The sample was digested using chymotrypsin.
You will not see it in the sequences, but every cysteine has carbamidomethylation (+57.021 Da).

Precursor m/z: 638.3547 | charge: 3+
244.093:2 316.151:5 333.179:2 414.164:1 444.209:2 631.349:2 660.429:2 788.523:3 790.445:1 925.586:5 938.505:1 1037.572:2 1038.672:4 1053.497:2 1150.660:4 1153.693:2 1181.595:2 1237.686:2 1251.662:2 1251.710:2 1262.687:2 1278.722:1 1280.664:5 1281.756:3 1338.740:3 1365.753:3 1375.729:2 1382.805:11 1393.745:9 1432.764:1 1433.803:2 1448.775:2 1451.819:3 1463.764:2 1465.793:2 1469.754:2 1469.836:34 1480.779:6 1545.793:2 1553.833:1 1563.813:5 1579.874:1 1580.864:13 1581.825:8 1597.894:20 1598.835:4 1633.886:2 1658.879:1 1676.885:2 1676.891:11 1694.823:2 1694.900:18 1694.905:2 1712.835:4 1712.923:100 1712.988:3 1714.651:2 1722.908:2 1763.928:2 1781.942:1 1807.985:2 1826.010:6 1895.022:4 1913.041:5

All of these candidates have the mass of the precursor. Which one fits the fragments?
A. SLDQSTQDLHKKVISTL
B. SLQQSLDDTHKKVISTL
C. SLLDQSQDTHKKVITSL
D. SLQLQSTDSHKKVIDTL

Final answer: A, SLDQSTQDLHKKVISTL. The b and y ion matches total 15 for A, 7 for B, 8 for C and 3 for D.

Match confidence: confident, 99%
Explained peaks:
244.093 → internal DQ
316.151 → b3
444.209 → b4
660.429 → y6
788.523 → y7
790.445 → y14-H2O++
925.586 → y8
1038.672 → y9
1153.693 → y10
1281.756 → y11
1382.805 → y12
1451.819 → y13-H2O
1463.764 → b13-NH3
1469.836 → y13
1480.779 → b13
1579.874 → y14-H2O
1580.864 → y14-NH3
1597.894 → y14
1694.905 → y15-H2O
1712.923 → y15
1763.928 → b16-H2O
1781.942 → b16
1807.985 → y16-H2O
1826.010 → y16
1913.041 → precursor